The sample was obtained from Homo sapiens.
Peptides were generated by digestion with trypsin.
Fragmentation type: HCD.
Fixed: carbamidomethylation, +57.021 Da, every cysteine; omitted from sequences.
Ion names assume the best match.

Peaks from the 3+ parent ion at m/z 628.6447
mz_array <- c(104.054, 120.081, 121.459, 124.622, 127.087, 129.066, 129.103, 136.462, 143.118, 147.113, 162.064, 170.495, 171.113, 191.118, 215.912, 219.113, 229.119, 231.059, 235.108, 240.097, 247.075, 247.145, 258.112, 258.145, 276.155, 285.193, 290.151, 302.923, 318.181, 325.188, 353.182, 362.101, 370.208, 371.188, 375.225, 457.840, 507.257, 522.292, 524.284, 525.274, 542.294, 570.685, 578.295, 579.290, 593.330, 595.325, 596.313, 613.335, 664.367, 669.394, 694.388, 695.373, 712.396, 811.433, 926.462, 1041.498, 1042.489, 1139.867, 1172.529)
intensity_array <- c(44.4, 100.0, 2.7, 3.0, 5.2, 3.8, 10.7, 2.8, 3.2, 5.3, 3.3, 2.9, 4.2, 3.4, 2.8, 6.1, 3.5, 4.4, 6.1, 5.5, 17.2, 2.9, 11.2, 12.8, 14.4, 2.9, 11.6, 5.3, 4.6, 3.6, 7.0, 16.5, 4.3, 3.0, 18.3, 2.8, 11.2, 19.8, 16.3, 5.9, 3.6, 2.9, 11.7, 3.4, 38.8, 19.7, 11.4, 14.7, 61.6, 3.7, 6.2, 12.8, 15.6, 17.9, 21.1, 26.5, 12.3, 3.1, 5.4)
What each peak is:
y1 +K: 147.113
y2 +E: 276.155
y3 +V: 375.225
y4 +F: 522.292
y5 +A: 593.330
y6 +A: 664.367
y7 +F: 811.433
y8 +D: 926.462
y9 +D: 1041.498
y10 +M: 1172.529
b2 +EQ: 258.112
b4 +LK[+43.0058]: 542.294
b5 +A: 613.335
b6 +V: 712.396
y1-H2O: 129.103
y2-H2O: 258.145
b2-H2O: 240.097
b3-H2O: 353.182
b4-H2O: 524.284
b5-H2O: 595.325
b6-H2O: 694.388
b6-NH3: 695.373
internal AV-CO: 143.118
internal AV: 171.113
internal FA-CO: 191.118
internal FA: 219.113
internal VE: 229.119
internal MD: 247.075
internal FV: 247.145
internal LK[+43.0058]: 285.193
internal FAA: 290.151
internal AFV: 318.181
internal MDD: 362.101
immonium M: 104.054
immonium F: 120.081
Possible identities:
1. EQLK[+43.0058]AVMDDFAAFVEK (0.98)
Molecular formula: C84H130N20O27S
Bond coverage: 13 of 15
Protein: Albumin (ALB, P02768)
Location: 566-581
Organism: Homo sapiens
Neutral mass: 1882.912 Da